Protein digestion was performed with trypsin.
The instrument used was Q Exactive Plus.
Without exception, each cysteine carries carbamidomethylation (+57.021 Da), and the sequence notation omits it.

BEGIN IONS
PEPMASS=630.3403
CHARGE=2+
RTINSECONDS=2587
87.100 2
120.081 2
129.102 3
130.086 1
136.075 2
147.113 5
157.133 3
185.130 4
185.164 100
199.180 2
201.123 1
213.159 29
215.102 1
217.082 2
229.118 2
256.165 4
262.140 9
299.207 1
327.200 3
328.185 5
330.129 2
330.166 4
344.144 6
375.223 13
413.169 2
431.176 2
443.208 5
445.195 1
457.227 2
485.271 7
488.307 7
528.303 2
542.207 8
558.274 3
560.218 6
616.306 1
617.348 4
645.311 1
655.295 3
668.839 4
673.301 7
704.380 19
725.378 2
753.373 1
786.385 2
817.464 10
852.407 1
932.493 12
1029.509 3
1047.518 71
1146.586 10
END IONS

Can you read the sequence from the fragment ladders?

The precursor appears at m/z 630.3403 with charge 2+; its neutral mass is 1258.666 Da.

y series, read from the C-terminus, starting from water plus a proton (19.018):
y1 147.113: +128.095 = K
y3 375.223: +228.110 = maybe D + L/I, or E + V, or M + P; order not shown
y4 488.307: +113.084 = L/I
y5 617.348: +129.041 = E
y6 704.380: +87.032 = S
y7 817.464: +113.084 = L/I
y8 932.493: +115.029 = D
y9 1047.518: +115.025 = D
Spacing between the final y ion and MH+: 212.16 = maybe L/I + V; order not shown

b series | from N-terminus | start H+ (1.007):
b2 213.159: +212.152 = maybe L/I + V; order not shown
b3 328.185: +115.026 = D
b4 443.208: +115.023 = D

These steps get as far as (212.152 Da)DDLSEL(228.110 Da)K, leaving the gaps open. L = Leu or Ile.

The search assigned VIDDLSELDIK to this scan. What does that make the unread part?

212.152: VI, 212.152 by calculation
228.110: DI, 228.111 by calculation
Whole peptide: calculated 1258.666 Da, measured 1258.666.

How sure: 95%
Fragment ions:
ion	m/z
y1-H2O	129.10
y1-NH3	130.09
y1	147.11
a2	185.16
int LS	201.12
b2	213.16
int SE	217.08
int ID	229.12
b3	328.19
int LSE	330.17
int IDD	344.14
y3	375.22
int DDLS	431.18
b4	443.21
int DLSE	445.20
int IDDL	457.23
y4	488.31
y5	617.35
y6	704.38
y7	817.46
y8	932.49
y9-H2O	1029.51
y9	1047.52